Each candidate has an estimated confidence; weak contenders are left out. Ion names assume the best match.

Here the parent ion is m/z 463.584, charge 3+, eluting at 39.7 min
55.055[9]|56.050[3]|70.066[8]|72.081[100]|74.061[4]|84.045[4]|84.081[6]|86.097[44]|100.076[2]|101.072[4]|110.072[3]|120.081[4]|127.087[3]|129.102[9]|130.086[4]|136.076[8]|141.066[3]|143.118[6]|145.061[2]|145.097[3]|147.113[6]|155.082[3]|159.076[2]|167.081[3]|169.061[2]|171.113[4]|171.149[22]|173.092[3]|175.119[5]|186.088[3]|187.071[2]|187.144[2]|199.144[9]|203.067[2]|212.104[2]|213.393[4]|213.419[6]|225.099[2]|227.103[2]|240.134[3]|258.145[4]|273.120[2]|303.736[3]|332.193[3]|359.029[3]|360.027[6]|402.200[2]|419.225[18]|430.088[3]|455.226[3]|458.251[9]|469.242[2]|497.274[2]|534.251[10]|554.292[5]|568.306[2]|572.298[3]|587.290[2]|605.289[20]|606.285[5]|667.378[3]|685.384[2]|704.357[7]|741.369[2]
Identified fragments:
| m/z | ion |
|---|---|
| 147.113 | y1 |
| 74.061 | y1++ |
| 332.193 | y3 |
| 419.225 | y4 |
| 534.251 | y5 |
| 605.289 | y6 |
| 704.357 | y7 |
| 199.144 | b2 |
| 572.298 | b7 |
| 685.384 | b8 |
| 129.102 | y1-H2O |
| 130.086 | y1-NH3 |
| 258.145 | y2-NH3 |
| 402.200 | y4-NH3 |
| 587.290 | y13-NH3++ |
| 497.274 | b6-H2O |
| 554.292 | b7-H2O |
| 667.378 | b8-H2O |
| 171.149 | a2 |
| 141.066 | int(TG-H2O) |
| 143.118 | int(VA-CO) |
| 145.061 | int(GS) |
| 145.097 | int(AT-CO) |
| 155.082 | int(AT-H2O) |
| 159.076 | int(TG) |
| 171.113 | int(VA) |
| 173.092 | int(AT) |
| 186.088 | int(GQ) |
| 187.071 | int(AD) |
| 203.067 | int(DS) |
| 273.120 | int(SGQ) |
| 72.081 | immonium V |
| 84.045 | immonium Q-NH3 |
| 84.081 | immonium K-NH3 |
| 86.097 | immonium L/I |
| 101.072 | immonium Q |
Candidates:
1. VVATGSGLVADSGQK (0.99)
Modified residues: none
Molecular formula: C58H101N17O22
Calculated mass: 1387.7307 Da
Bond coverage: 8 of 14
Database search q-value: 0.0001
From protein: Co-chaperonin GroES (groES, A0A3F3H1A1)
Taxon: Fructobacillus tropaeoli

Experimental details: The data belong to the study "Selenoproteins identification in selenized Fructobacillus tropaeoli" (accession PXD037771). The biological material was derived from Fructobacillus tropaeoli. The sample: strain: CRL 2034; material: cell-free extract; medium: MRSf; time: 24 h growth; extract: size-exclusion chromatography selenium peak fraction, trypsin digest. The protease used was trypsin. Which instrument and fragmentation? Q Exactive HF and HCD.